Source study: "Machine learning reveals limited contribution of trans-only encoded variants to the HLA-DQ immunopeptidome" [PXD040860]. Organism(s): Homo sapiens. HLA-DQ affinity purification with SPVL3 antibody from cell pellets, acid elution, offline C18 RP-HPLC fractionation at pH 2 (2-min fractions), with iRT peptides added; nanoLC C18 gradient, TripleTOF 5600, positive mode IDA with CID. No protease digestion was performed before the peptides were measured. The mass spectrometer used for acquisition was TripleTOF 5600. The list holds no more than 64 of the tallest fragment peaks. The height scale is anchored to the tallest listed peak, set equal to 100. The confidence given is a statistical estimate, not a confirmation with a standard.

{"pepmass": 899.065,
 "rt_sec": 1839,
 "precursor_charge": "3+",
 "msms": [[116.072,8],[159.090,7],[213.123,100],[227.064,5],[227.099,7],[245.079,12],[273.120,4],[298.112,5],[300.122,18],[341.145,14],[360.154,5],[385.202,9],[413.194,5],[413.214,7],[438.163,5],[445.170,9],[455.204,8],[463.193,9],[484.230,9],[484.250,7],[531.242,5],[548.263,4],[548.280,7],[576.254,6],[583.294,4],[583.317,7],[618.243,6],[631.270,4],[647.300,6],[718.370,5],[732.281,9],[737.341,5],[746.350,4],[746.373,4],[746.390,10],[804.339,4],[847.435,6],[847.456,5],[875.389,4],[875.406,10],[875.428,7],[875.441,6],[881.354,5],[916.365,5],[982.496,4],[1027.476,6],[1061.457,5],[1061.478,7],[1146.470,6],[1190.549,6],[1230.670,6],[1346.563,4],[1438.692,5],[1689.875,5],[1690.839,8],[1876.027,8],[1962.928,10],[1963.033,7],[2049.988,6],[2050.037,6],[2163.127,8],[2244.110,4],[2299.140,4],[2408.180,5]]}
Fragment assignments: 116.072 (y1); 213.123 (y2); 647.300 (b6); 746.373 (b7); 875.406 (b8); 1061.478 (b9); 1190.549 (b10); 445.170 (b4-H2O); 273.120 (internal SGQ); 341.145 (internal PEN); 159.090 (Imm-W)
Candidates:
- YPSDIAVEWESSGQPENNYNTTPP (prob. 90%)
Molecular formula: C118H167N29O44
Intensity explained: 34%
Backbone bonds with an ion: 7 of 23
Species: Homo sapiens
Measured neutral mass: 2694.173 Da
Stretches of unproven order: Y1-A6, S11-T22